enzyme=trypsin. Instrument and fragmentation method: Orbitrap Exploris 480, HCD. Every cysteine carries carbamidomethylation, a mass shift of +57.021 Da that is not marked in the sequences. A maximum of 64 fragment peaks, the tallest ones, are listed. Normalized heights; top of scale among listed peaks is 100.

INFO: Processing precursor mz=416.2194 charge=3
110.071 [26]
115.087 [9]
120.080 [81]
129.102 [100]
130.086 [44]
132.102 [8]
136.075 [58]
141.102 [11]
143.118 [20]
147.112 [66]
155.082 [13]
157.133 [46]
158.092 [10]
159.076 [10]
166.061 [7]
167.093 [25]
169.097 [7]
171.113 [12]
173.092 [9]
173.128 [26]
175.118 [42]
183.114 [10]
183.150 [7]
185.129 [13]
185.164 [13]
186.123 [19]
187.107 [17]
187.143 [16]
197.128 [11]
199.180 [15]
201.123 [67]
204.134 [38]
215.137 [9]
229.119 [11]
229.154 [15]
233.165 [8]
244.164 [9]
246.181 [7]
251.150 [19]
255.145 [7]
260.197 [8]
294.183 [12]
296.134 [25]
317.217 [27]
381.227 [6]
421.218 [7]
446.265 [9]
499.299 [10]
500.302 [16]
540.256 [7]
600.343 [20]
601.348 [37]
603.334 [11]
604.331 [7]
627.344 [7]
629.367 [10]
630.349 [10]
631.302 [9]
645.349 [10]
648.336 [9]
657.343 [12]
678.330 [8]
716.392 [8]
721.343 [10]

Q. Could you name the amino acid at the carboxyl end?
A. That is lysine (K).

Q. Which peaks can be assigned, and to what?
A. y_1 +K (147.112); y_2 +G (204.134); y_3 +L (317.217); y_6 +DNV (645.349); b_2 +IH (251.150); y_1-H2O (129.102); y_1-NH3 (130.086); y_2-H2O (186.123); y_2-NH3 (187.107); y_6-H2O (627.344); b_4-H2O (421.218); H immonium (110.071); Y immonium (136.075)

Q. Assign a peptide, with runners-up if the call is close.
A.
#1 IHTSYDNVLGK (prob. 0.99)

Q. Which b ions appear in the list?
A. b2.

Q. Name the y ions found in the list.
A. y1, y2, y3 and y6.